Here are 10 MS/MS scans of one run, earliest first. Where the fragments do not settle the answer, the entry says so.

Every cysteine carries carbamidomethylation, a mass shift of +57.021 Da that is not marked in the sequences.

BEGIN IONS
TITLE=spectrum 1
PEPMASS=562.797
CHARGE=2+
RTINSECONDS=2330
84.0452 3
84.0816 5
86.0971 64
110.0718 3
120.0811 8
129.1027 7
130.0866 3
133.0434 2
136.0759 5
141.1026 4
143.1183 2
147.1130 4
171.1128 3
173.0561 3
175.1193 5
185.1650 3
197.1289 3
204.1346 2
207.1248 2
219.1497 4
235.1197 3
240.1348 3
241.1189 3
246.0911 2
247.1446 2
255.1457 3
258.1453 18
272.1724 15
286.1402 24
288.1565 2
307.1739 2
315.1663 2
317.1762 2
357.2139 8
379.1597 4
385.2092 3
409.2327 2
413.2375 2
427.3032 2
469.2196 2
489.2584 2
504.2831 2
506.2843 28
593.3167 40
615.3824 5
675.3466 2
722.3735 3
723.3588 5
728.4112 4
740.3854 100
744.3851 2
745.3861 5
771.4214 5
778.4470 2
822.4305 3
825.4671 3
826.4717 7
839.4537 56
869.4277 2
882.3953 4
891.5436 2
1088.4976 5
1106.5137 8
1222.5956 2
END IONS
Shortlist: {"N[+0.9840]GIVFSPHPR": "near certain, 98%"}
PTMs: deamidation on N1
Molecular formula: C51H77N15O14
Theoretical neutral mass: 1123.5774 Da
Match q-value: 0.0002
Fragment ions:
740.3854,y6
86.0971,imm. L/I
839.4537,y7
593.3167,y5
506.2843,y4
286.1402,b3
258.1453,a3
272.1724,y2
120.0811,imm. F
357.2139,a4
175.1193,y1
723.3588,y6-NH3
219.1497,internal VF-CO
110.0718,imm. H
255.1457,y2-NH3
385.2092,b4
722.3735,y6-H2O
822.4305,y7-NH3
173.0561,b2
235.1197,internal PH
171.1128,internal GI
247.1446,internal VF
409.2327,y3
489.2584,y4-NH3
143.1183,internal GI-CO
469.2196,internal FSPH
207.1248,internal PH-CO
288.1565,y5-H2O(2+)

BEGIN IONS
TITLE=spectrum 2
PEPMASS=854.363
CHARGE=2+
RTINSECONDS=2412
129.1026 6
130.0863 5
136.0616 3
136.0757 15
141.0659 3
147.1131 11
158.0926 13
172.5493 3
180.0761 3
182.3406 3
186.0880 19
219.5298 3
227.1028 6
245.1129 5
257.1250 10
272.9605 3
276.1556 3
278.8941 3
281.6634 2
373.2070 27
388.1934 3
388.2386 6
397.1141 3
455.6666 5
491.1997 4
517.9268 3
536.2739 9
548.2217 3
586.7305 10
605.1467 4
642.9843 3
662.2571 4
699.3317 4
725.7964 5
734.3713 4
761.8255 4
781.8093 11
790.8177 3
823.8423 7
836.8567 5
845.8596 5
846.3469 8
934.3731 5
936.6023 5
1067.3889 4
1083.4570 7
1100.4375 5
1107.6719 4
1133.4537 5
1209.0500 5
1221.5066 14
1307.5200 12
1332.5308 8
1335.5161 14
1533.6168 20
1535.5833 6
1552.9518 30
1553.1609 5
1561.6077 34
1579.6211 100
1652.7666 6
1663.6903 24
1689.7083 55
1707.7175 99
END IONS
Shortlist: {"NAATEAEANVYYPEK plus a calcium ion in place of two protons (+37.947 Da), site not determined": "very likely, 90%"}
Fragment ions:
1707.7175,prec
1561.6077,b14
373.2070,y3
1533.6168,a14
186.0880,b2
136.0757,imm. Y
1221.5066,y10
1335.5161,b12
158.0926,a2
1307.5200,a12
147.1131,y1
257.1250,b3
536.2739,y4
1332.5308,y11-H2O
129.1026,y1-H2O
130.0863,y1-NH3
1133.4537,y9-NH3
845.8596,prec-NH3(2+)
699.3317,y5
761.8255,y13(2+)
276.1556,y2

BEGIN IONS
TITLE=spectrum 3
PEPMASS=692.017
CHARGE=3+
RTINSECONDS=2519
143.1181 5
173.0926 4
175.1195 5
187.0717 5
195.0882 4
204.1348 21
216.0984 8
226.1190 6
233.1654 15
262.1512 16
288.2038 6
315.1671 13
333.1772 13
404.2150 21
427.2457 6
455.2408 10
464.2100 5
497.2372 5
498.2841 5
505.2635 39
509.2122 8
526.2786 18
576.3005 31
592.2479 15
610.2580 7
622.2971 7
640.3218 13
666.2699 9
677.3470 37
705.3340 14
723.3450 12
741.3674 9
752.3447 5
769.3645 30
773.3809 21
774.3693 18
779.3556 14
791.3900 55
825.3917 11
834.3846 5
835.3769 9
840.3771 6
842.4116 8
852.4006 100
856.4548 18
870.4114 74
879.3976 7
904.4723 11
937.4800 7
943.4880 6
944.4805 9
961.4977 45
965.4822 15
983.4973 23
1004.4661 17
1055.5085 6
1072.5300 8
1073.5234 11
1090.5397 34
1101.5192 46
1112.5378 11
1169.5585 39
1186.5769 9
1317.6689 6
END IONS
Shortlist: {"FIGHANETIEGLNTATAEGK via the M+1 peak": "near certain, 99%"}
PTMs: none
Molecular formula: C89H141N25O32
Theoretical neutral mass: 2072.0174 Da
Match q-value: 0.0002
Fragment ions:
852.4006,b8-H2O
870.4114,b8
791.3900,y8
961.4977,y10
1169.5585,b11
505.2635,y5
677.3470,y7
1090.5397,y11
576.3005,y6
769.3645,b7
983.4973,b9
404.2150,y4
773.3809,y8-H2O
204.1348,y2
526.2786,b5
965.4822,b9-H2O
233.1654,a2
640.3218,b6
333.1772,y3
315.1671,y3-H2O
1112.5378,b10
904.4723,y9
455.2408,b4
741.3674,a7
1072.5300,y11-H2O
842.4116,a8
216.0984,internal NT
943.4880,y10-H2O
427.2457,a4
752.3447,b7-NH3
187.0717,internal EG
498.2841,a5
173.0926,internal TA
195.0882,internal GH

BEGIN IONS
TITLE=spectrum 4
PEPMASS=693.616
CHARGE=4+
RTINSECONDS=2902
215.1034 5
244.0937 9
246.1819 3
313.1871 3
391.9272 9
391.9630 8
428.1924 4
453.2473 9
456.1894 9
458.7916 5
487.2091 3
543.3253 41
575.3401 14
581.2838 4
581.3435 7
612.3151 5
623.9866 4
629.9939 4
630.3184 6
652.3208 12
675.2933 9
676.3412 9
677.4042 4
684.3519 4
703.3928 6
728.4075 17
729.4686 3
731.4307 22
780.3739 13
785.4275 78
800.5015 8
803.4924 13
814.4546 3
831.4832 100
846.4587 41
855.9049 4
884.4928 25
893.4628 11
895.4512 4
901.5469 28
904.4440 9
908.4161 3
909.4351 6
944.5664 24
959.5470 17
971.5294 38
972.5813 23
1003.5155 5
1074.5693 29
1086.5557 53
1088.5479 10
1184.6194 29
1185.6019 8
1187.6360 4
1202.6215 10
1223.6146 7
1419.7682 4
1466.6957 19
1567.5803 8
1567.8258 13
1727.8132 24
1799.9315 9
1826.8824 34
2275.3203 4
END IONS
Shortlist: {"KPQNILHIVFNN[+0.9840]GAHDSVGGQPTVAR via the M+1 peak": "very likely, 85%"}
PTMs: deamidation on N12
Molecular formula: C121H192N38O37
Theoretical neutral mass: 2769.4311 Da
Fragment ions:
831.4832,b7
785.4275,y8
1086.5557,y11
543.3253,y5
971.5294,y10
1826.8824,y18
884.4928,y9
1727.8132,y17
944.5664,b8
1466.6957,y15
728.4075,y7
803.4924,a7
1799.9315,b16
244.0937,internal N[+0.9840]GA
676.3412,y14(2+)
453.2473,internal PQNI
581.3435,b5
1223.6146,y12
703.3928,internal PQNILH
612.3151,y12(2+)
855.9049,y17-NH3(2+)
677.4042,b6-NH3
1419.7682,b12
814.4546,b7-NH3

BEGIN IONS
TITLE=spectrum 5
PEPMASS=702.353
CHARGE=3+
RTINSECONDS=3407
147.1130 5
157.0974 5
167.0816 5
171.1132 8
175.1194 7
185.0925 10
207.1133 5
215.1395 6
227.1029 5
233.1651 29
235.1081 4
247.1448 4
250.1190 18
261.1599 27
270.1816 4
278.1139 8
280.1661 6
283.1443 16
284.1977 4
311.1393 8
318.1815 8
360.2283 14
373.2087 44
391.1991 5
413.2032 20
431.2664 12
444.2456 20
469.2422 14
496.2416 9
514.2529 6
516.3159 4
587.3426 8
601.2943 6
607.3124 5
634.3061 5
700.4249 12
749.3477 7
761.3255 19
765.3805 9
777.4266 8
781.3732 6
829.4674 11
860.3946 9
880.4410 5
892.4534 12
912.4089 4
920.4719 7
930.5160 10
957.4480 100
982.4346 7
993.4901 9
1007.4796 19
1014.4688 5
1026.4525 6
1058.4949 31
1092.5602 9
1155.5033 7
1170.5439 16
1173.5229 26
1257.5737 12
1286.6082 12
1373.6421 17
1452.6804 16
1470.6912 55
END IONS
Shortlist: {"NYIKDDYNFTEITLPEK via the M+2 peak": "near certain, 99%"}
PTMs: none
Molecular formula: C96H143N21O32
Theoretical neutral mass: 2102.0208 Da
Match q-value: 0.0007
Fragment ions:
373.2087,y3
1173.5229,b9
250.1190,a2
1452.6804,y12-NH3
700.4249,y6
829.4674,y7
930.5160,y8
587.3426,y5
278.1139,b2
749.3477,b6
1155.5033,b9-H2O
1026.4525,b8
147.1130,y1
391.1991,b3
912.4089,b7

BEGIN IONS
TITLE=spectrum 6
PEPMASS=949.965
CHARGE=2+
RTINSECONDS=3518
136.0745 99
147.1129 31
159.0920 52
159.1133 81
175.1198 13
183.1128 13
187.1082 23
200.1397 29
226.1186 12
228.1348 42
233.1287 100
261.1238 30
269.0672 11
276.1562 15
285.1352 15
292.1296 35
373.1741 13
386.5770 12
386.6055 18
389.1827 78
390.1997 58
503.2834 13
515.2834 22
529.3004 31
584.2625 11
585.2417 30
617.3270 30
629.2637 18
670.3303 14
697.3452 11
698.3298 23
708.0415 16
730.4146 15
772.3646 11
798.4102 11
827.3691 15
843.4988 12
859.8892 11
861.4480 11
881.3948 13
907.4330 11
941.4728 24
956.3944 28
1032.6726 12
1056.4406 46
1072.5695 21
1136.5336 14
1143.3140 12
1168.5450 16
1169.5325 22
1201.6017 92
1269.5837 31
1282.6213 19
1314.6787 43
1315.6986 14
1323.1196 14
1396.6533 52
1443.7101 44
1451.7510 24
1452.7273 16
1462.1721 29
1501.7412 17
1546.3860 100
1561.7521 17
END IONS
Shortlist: {"NN[+0.9840]AFHIEGGDILNINEK": "toss-up, 50%", "N[+0.9840]NAFHIEGGDILNINEK": "toss-up, 45%"}
Positional isomers that this scan does not fully resolve.
Fragment ions (top candidate):
1201.6017,y11
390.1997,y3
1396.6533,b13
1056.4406,b10
1314.6787,y12
147.1129,y1
585.2417,b5
617.3270,y5
1451.7510,y13
698.3298,b6
1169.5325,b11
1072.5695,y10
1282.6213,b12
730.4146,y6
276.1562,y2
827.3691,b7
670.3303,a6
373.1741,y3-NH3
503.2834,y4
843.4988,y7

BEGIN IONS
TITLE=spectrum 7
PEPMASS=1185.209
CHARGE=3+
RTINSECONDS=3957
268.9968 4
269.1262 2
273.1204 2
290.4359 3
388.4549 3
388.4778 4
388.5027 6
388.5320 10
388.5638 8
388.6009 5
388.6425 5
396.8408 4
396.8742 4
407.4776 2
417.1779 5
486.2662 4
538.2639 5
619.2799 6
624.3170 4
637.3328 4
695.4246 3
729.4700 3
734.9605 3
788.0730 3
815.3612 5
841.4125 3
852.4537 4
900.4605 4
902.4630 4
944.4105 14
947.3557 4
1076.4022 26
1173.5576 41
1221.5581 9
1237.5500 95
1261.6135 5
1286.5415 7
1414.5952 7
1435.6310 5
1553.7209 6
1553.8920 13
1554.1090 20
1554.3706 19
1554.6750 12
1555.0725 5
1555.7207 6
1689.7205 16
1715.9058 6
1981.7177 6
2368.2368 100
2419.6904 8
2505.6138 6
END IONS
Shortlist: {"VFDDSDMHEPIQFQAGSGQLIPGFDQQAAEM[+15.9949]K via the M+1 peak": "toss-up, 60%"}
Fragment ions:
1237.5500,y11
1173.5576,y11-CH4SO
1076.4022,b9
1689.7205,b14
1286.5415,b11
1414.5952,b12
619.2799,y11(2+)
417.1779,internal PGFD
947.3557,b8
273.1204,internal SGQ

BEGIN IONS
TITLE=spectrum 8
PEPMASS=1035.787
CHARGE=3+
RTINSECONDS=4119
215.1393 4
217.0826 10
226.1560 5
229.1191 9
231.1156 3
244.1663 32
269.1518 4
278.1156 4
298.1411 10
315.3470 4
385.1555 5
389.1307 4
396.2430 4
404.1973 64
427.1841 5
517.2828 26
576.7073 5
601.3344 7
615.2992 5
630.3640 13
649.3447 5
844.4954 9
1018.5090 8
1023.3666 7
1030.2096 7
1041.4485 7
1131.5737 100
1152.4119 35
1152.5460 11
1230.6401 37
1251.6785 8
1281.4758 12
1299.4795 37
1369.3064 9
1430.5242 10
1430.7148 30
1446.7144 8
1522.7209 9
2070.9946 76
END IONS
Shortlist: {"ADSGAM[+15.9949]GGSGSEEFMVESEVGDDTLILCPK via the M+1 peak": "very likely, 90%"}
PTMs: oxidation on M6
Molecular formula: C127H202N32O52S3
Theoretical neutral mass: 3103.3308 Da
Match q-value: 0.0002
Fragment ions:
1131.5737,y10
404.1973,y3
1230.6401,y11
1299.4795,b14
1152.4119,b13
244.1663,y2
517.2828,y4
630.3640,y5
1281.4758,b14-H2O
1430.5242,b15
217.0826,internal SE
229.1191,internal VE
844.4954,y7
1446.7144,y13
1023.3666,b12
226.1560,y2-H2O
215.1393,internal TL
389.1307,internal GDDT
231.1156,internal MV

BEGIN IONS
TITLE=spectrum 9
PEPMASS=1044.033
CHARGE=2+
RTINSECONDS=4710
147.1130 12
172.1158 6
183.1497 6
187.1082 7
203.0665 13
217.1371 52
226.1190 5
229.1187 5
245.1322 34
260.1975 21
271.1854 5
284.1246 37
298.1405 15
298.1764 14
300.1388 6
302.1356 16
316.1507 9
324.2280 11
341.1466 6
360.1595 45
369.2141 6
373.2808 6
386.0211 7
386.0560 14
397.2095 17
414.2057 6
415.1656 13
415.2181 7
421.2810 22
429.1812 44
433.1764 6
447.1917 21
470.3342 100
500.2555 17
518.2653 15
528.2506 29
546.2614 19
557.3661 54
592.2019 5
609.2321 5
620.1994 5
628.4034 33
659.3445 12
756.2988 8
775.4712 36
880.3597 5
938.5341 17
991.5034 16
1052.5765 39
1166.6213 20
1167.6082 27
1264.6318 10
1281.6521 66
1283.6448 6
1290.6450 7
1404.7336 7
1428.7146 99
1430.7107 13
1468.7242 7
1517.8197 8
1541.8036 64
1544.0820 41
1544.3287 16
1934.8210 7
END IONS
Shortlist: {"MLDSVIFNN[+0.9840]NYFASPLIK": "likely, 70%", "MLDSVIFN[+0.9840]NNYFASPLIK": "long shot, 25%"}
Positional isomers that this scan does not fully resolve.
Fragment ions (top candidate):
470.3342,y4
1428.7146,y12
1281.6521,y11
1541.8036,y13
557.3661,y5
217.1371,a2
360.1595,b3
429.1812,b4-H2O
1052.5765,y9
284.1246,internal DSV-H2O
775.4712,y7
245.1322,b2
628.4034,y6
528.2506,b5-H2O
1167.6082,y10
447.1917,b4
260.1975,y2
546.2614,b5
938.5341,y8
302.1356,internal DSV
518.2653,a5
298.1405,internal LDS-H2O
298.1764,internal SPL
203.0665,internal DS
659.3445,b6
147.1130,y1
324.2280,internal PLI
1264.6318,y11-NH3
316.1507,internal LDS
415.2181,internal LDSV
187.1082,internal SV
369.2141,internal ASPL
373.2808,y3
229.1187,internal LD

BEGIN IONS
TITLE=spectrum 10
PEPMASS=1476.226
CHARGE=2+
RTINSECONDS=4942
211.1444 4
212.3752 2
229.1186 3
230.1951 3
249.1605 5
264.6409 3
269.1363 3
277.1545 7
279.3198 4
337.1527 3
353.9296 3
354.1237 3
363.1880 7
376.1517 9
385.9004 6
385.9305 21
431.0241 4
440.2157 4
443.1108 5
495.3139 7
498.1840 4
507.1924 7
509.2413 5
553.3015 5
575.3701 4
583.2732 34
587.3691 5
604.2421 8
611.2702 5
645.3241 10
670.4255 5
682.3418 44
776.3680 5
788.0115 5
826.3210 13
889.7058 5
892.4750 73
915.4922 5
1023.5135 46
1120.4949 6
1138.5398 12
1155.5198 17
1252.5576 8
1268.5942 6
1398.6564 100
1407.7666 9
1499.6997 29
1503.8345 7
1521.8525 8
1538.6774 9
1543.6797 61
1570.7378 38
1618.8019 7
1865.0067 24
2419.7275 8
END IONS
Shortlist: {"LYYSLEGAEEIIATPYDMPIVGYN[+0.9840]TK": "likely, 80%"}
Fragment ions:
1398.6564,y12
892.4750,y8
1023.5135,y9
682.3418,y6
1570.7378,y14
583.2732,y5
1499.6997,y13
1155.5198,b10
1138.5398,y10
645.3241,internal PIVGYN[+0.9840]
376.1517,internal PYD
604.2421,internal PYDMP
363.1880,y3
277.1545,b2
507.1924,internal PYDM
1268.5942,b11
509.2413,b4-H2O
249.1605,a2
440.2157,b3
211.1444,internal PI

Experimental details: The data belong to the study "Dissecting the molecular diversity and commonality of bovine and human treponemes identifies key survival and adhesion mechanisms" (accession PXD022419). The sample: organism: Treponema phagedenis; material: cell pellet. Protease: trypsin. The spectra were recorded on Q Exactive.